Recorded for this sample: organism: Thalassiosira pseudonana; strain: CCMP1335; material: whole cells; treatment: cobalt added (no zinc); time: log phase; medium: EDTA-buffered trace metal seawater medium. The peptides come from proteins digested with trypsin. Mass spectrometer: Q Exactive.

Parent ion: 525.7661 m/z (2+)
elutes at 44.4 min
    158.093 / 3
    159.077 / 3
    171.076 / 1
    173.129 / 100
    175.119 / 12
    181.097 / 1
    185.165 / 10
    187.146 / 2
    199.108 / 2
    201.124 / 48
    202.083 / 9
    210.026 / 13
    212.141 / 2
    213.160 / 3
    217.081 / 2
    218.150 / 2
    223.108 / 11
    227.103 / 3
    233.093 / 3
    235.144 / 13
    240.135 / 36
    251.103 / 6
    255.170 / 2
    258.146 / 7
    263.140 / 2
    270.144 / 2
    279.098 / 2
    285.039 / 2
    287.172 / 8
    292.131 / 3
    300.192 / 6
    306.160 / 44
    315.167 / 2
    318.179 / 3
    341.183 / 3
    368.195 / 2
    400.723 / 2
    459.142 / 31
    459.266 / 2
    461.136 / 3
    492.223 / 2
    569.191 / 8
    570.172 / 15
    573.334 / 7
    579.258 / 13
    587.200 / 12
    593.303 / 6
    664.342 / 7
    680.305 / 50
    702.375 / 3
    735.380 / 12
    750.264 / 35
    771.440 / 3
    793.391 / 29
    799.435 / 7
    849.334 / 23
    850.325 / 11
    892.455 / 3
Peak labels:
ion	m/z
y1-NH3	158.09
b2	159.08
y1	175.12
b3-H2O	240.14
b3	258.15
y2	306.16
y4	492.22
y5	579.26
y6	680.31
y7	793.39
y8	892.46
Peptide: GTVITSADMR 0.99
Mass error: +0.1 ppm | Intensity explained: 31% | Backbone bonds with an ion: 7 of 9 | Protein match: Plastid lipid-associated protein/fibrillin conserved domain-containing protein (THAPSDRAFT_1219, B8BQA8) | Protein positions: 216-225 | Precursor neutral mass: 1049.518 Da